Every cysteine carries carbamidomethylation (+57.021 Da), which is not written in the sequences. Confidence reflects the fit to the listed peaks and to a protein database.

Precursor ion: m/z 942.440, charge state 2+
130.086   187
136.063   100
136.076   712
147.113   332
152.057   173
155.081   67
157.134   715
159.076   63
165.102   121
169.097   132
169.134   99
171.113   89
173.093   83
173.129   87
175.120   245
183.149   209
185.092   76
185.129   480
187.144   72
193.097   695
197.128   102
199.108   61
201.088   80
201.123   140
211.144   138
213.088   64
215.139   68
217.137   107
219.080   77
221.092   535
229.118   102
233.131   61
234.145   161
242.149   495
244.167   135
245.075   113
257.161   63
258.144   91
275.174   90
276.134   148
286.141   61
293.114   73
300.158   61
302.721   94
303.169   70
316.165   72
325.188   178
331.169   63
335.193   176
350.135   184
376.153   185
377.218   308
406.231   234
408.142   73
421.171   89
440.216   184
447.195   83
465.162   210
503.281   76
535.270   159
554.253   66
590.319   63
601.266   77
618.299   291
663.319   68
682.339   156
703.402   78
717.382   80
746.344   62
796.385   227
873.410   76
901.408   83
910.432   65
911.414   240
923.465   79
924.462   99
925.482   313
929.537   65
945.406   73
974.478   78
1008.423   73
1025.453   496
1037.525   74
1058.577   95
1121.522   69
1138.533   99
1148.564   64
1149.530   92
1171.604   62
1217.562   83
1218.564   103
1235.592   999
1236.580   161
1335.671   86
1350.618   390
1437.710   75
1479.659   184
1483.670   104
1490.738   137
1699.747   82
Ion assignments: [(130.09, "y1-17"), (136.08, "immonium Y"), (147.11, "y1"), (155.08, "int(AT-18)"), (157.13, "a2"), (171.11, "int(IG)"), (173.09, "int(AT)"), (183.15, "int(PI-28)"), (185.09, "int(DP-28)"), (185.13, "b2"), (193.10, "int(GY-28)"), (201.09, "int(EA)"), (211.14, "int(PI)"), (213.09, "int(DP)"), (221.09, "int(GY)"), (234.15, "y2"), (242.15, "b3"), (245.08, "int(ED)"), (293.11, "int(YE)"), (325.19, "int(PIN)"), (335.19, "y3"), (350.14, "int(GYE)"), (406.23, "y4"), (408.14, "int(YED)"), (440.22, "int(DPIN)"), (465.16, "int(GYED)"), (535.27, "y5"), (554.25, "int(PINDN)"), (618.30, "y11^2+"), (682.34, "y6"), (796.39, "y7"), (911.41, "y8"), (1008.42, "y9-17"), (1025.45, "y9"), (1138.53, "y10"), (1218.56, "y11-17"), (1235.59, "y11"), (1350.62, "y12"), (1479.66, "y13"), (1699.75, "y15")]
Shortlist: {"AIGYEDPINDNFEATSK": "99%"}
Mods: none
Elemental formula: C82H122N20O31
Calculated mass: 1882.8585 Da
Explained intensity: 63%

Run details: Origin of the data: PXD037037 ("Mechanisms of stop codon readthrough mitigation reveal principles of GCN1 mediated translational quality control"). The study covers Caenorhabditis elegans and Homo sapiens. Digestion: trypsin. Acquisition details: instrument Q Exactive HF, fragmentation HCD.